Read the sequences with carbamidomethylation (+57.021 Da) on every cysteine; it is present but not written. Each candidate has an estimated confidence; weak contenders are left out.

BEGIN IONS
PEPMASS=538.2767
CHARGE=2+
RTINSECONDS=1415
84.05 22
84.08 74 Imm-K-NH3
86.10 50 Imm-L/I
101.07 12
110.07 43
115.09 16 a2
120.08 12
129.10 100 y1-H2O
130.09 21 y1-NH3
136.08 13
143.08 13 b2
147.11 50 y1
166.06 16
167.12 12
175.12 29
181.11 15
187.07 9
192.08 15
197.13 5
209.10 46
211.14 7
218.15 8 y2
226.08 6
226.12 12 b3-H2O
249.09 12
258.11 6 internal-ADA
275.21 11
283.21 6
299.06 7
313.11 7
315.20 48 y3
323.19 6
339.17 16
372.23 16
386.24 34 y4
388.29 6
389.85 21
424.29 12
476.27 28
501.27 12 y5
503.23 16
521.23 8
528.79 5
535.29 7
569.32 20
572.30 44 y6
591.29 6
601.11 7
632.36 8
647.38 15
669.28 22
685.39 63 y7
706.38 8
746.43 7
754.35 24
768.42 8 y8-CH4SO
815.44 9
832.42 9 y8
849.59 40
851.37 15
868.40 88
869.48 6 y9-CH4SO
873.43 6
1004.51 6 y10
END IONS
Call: AATM(+15.99)LADAPAK (high, 99%)
Calculated mass: 1074.5379 Da | Matched intensity: 45% | Bond coverage: 10 of 10 | Precursor neutral mass: 1074.539 Da | Residues the ladder does not order: none
Likely also present: AHNYDMAVR, 2+, precursor 538.75. Ions: y1 175.12, b2 209.10, y4 476.27, y5 591.29, y6 754.35, y7 868.40

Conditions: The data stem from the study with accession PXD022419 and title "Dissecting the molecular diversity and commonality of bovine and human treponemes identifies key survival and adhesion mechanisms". Experimental condition: organism: Treponema phagedenis; material: cell pellet. The protease here was trypsin. The instrument in this experiment was Q Exactive.